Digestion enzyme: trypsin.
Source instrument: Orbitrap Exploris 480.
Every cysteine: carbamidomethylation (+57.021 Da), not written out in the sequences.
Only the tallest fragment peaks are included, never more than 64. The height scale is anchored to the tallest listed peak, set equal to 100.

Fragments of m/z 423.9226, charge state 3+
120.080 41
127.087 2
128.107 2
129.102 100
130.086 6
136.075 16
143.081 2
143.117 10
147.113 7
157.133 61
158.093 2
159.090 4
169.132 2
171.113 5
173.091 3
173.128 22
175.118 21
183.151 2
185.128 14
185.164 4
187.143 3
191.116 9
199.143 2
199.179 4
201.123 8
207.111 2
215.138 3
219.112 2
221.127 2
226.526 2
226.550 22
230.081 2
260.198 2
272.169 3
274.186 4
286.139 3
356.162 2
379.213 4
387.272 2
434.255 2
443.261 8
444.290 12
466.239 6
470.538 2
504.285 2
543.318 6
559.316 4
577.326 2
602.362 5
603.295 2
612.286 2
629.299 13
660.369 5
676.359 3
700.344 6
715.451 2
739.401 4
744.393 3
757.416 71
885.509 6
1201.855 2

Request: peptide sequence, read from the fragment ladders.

Neutral precursor mass: 1268.746 Da, from m/z 423.9226 at charge 3+.

y ions: C-terminus first, starting mass water plus a proton (19.018):
y1 175.118: +156.100 = R
y2 274.186: +99.068 = V
y3 387.272: +113.086 = L/I
y4 444.290: +57.018 = G
y5 559.316: +115.026 = D
y6 660.369: +101.053 = T
y7 757.416: +97.047 = P
y8 885.509: +128.093 = K
Final y -> MH+: 384.24 = unidentified residues

Sequence with mass gaps: <gap 384.24>KPTDGLVR. Any L could be I.

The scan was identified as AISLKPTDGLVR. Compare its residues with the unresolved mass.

AISL accounts for the 384.24 gap (calc. 384.237).
The peptide's calculated mass is 1268.745 Da.

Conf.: 0.99
Marked peaks:
ion	m/z
y7	757.416
a2	157.133
y1	175.118
b2	185.128
y4	444.290
y8 2+	443.261
y10 2+	543.318
y8	885.509
y6	660.369
y2	274.186
y5	559.316
y7-H2O	739.401
y7 2+	379.213
internal DGL	286.139
y1-NH3	158.093
y8-H2O 2+	434.255
y3	387.272